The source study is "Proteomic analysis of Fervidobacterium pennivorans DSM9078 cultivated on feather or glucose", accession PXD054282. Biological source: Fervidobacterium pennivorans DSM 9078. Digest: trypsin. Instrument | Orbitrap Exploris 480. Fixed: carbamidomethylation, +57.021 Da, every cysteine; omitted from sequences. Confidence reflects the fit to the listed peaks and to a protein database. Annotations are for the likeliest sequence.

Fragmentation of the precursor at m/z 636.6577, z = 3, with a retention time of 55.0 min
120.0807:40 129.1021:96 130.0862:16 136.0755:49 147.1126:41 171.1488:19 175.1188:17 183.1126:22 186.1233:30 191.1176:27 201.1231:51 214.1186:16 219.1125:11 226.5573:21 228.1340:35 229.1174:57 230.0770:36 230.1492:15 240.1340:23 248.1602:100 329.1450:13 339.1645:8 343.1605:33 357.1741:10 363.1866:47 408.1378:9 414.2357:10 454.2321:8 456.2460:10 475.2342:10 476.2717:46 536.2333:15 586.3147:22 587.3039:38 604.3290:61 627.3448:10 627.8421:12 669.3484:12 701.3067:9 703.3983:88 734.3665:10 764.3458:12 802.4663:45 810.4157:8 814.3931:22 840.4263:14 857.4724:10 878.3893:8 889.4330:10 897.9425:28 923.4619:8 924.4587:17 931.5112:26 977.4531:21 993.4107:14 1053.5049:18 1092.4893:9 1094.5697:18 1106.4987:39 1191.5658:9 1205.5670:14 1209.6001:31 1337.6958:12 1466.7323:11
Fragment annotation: y1 +K 147.1126 | y2 +T 248.1602 | y3 +D 363.1866 | y4 +I 476.2717 | y5 +Q 604.3290 | y6 +V 703.3983 | y7 +V 802.4663 | y8 +E 931.5112 | y9 +Y 1094.5697 | y10 +D 1209.6001 | y11 +K 1337.6958 | y11^2+ 669.3484 | y12 +E 1466.7323 | y14^2+ +NV 840.4263 | y15^2+ +D 897.9425 | b2 +ID 229.1174 | b3 +N 343.1605 | b7 814.3931 | b8 +Y 977.4531 | b9 +E 1106.4987 | b10 +V 1205.5670 | y1-H2O 129.1021 | y1-NH3 130.0862 | y2-H2O 230.1492 | y5-H2O 586.3147 | y5-NH3 587.3039 | y15-NH3^2+ 889.4330 | a2 201.1231 | int. NV-CO 186.1233 | int. NV 214.1186 | int. VQ 228.1340 | int. DN 230.0770 | int. DNV 329.1450 | int. QID 357.1741 | int. DYE 408.1378 | int. EVVQ 456.2460 | int. EKDY 536.2333 | immonium Y 136.0755
Best candidate: IDNVEKDYEVVQIDTK (prob. 0.99)
Molecular formula: C83H134N20O31
Calculated mass: 1906.9524 Da
Mass error: -0.6 ppm
Matched intensity: 77%
Bond coverage: 15 of 15
Order taken from the database: none